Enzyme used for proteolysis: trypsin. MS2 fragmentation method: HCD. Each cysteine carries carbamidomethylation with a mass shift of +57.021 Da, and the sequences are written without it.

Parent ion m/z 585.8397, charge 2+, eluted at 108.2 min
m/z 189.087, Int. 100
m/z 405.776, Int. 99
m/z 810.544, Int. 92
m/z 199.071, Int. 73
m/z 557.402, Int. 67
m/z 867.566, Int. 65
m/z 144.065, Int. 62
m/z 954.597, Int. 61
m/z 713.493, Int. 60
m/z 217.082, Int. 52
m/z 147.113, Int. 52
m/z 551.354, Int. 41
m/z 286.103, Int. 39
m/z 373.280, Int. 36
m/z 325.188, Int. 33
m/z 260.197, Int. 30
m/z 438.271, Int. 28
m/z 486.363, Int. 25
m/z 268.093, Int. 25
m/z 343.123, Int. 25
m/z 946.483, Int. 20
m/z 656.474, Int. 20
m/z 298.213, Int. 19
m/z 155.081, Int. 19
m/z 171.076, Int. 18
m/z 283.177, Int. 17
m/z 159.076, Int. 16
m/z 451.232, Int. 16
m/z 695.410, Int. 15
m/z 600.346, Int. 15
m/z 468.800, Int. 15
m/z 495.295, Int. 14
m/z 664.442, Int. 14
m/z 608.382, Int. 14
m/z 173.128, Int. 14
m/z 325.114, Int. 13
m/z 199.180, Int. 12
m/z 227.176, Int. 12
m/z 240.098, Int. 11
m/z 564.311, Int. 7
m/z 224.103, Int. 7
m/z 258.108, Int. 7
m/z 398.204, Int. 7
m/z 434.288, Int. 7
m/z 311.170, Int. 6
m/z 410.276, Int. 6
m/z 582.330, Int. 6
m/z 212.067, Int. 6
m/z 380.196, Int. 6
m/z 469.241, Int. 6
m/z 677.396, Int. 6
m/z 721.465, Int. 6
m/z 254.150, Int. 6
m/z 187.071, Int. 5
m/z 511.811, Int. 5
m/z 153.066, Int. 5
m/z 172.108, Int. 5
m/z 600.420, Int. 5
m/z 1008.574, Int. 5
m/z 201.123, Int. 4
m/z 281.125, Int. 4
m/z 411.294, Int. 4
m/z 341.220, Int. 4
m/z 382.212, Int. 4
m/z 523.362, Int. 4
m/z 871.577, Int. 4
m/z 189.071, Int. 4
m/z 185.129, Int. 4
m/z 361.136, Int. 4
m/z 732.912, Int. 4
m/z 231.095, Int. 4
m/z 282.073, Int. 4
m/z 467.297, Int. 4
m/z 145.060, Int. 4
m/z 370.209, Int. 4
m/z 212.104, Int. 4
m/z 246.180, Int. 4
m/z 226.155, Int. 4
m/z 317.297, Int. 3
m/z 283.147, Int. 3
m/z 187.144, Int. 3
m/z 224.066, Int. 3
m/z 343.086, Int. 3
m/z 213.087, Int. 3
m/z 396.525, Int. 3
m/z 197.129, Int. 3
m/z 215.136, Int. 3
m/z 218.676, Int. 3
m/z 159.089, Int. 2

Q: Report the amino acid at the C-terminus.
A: That is lysine (K).

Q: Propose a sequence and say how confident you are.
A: DTSGPGVAILIK, probability 99%

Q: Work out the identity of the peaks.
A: [(145.060, "int SG"), (147.113, "y1"), (155.081, "int GP"), (185.129, "int AI"), (189.087, "a2"), (199.071, "b2-H2O"), (199.180, "int IL-CO"), (212.104, "int GPG"), (217.082, "b2"), (227.176, "int IL"), (254.150, "int PGV"), (260.197, "y2"), (286.103, "b3-H2O"), (298.213, "int AIL"), (311.170, "int GPGV"), (325.188, "int PGVA"), (341.220, "int GVAI"), (343.123, "b4-H2O"), (361.136, "b4"), (373.280, "y3"), (405.776, "y8 2+"), (411.294, "int AILI"), (434.288, "y9 2+"), (438.271, "int PGVAI"), (468.800, "y10-H2O 2+"), (486.363, "y4"), (551.354, "int PGVAIL"), (557.402, "y5"), (656.474, "y6"), (713.493, "y7"), (810.544, "y8"), (867.566, "y9"), (954.597, "y10")]